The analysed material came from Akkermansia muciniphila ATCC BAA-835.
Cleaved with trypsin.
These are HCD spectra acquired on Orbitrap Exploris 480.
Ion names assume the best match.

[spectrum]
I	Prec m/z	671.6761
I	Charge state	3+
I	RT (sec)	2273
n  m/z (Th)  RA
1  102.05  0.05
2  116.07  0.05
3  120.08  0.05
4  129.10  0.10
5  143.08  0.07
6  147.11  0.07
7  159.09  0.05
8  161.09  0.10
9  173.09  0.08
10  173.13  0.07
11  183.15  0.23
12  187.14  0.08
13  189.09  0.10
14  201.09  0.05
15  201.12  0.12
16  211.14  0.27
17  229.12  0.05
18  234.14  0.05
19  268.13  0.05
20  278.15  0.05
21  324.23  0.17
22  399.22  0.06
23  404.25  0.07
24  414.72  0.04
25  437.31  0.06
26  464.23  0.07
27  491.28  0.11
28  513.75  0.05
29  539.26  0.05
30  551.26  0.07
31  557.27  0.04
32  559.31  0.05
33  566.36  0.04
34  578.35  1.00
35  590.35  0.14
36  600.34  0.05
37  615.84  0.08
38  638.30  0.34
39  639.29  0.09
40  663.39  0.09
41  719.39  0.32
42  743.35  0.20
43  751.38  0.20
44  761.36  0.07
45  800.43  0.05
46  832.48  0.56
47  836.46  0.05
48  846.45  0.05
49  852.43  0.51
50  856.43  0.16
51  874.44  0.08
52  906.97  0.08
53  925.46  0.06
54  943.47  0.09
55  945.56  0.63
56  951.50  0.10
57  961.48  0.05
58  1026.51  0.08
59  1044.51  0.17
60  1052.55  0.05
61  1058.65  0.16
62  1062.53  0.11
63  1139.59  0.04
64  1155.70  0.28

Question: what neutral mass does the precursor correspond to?
Evaluating 3 × (m/z − 1.00728) gives 2012.006 Da.

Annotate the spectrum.
- 102.05: a1
- 120.08: Imm-F
- 129.10: y1-H2O
- 147.11: y1
- 159.09: Imm-W
- 173.09: a2
- 201.09: b2
- 278.15: y2
- 464.23: y3
- 539.26: b5-H2O
- 551.26: y4
- 557.27: b5
- 638.30: y5
- 743.35: b7-H2O
- 751.38: y6
- 761.36: b7
- 846.45: a8
- 852.43: y7
- 856.43: b8-H2O
- 874.44: b8
- 906.97: y16++
- 943.47: b9-H2O
- 951.50: y8
- 961.48: b9
- 1044.51: b10-H2O
- 1052.55: y9
- 1062.53: b10

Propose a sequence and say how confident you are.
EAAERFGISTVTISSWMK
Reliability: secure, 99%
Likely interfering peptide: STPLLLEVSGLSK (2+, m/z 672.39): b2 189.09, y2 234.14, b4 399.22, y4 404.25, y5 491.28, y6 590.35, y7 719.39, y8 832.48, y9 945.56, y10 1058.65, y11 1155.70